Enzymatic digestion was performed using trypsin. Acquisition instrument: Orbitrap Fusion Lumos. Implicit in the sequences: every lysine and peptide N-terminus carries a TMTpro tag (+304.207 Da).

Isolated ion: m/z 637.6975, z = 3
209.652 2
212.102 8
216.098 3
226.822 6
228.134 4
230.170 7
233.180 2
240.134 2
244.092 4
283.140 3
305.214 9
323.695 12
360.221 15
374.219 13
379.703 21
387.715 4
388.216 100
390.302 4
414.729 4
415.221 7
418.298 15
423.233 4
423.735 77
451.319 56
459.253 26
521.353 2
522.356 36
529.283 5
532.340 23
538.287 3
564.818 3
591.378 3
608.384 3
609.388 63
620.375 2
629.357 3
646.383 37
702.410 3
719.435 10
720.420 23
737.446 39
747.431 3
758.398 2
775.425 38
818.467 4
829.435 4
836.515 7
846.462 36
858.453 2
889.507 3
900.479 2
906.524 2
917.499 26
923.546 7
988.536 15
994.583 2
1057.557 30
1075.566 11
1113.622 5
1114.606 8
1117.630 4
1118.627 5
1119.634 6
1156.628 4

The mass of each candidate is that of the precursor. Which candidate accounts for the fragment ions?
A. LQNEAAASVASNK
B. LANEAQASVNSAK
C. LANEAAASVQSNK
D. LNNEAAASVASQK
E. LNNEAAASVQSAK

Result: E, LNNEAAASVQSAK.

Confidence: very strong
Assignments: y1 451.32, y2 522.36, y3 609.39, y4 737.45, y5 836.52, y6 923.55, y7 994.58, b1 418.30, b2 532.34, b3 646.38, b4 775.43, b5 846.46, b6 917.50, b7 988.54, b8 1075.57, y3-H2O 591.38, y4-H2O 719.44, y4-NH3 720.42, y4-H2O(2+) 360.22, y6-NH3 906.52, y9-NH3 1119.63, b3-NH3 629.36, b4-NH3 758.40, b5-NH3 829.44, b6-NH3 900.48, b8-H2O 1057.56, b9-H2O 1156.63, a1 390.30, a4 747.43, a5 818.47, a6 889.51, int. QS 216.10, int. VQ 228.13, int. NE 244.09, whole tag 305.21